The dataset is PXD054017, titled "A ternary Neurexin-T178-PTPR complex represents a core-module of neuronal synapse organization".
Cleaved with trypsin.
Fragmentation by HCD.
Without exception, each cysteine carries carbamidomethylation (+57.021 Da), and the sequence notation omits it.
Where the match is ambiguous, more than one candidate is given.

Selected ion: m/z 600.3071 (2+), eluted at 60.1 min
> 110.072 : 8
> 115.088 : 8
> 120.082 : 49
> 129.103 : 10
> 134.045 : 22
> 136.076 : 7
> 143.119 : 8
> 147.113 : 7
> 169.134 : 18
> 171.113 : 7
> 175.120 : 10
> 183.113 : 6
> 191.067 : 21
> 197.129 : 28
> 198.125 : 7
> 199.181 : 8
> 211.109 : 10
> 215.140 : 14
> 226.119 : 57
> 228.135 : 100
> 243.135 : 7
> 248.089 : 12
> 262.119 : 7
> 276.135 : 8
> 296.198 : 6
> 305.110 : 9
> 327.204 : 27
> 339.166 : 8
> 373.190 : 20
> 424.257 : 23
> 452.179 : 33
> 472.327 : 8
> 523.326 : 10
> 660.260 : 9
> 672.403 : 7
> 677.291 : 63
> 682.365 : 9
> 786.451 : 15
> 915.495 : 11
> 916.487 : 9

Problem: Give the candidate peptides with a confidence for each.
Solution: INVPVPQFGGGD
Match probability: 99%
Alternatives: nothing close

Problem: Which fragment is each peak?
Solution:
ion	m/z
b(2)	228.135
y(7)	677.291
int. PQ	226.119
Imm-F	120.082
y(5)	452.179
int. VP	197.129
b(3)	327.204
b(4)	424.257
y(1)	134.045
y(2)	191.067
int. PQF	373.190
int. VP-CO	169.134
y(3)	248.089
b(5)	523.326
b(2)-NH3	211.109
y(7)-NH3	660.260
y(4)	305.110
int. QF	276.135
int. PQ-CO	198.125
int. FGG	262.119
int. VPV	296.198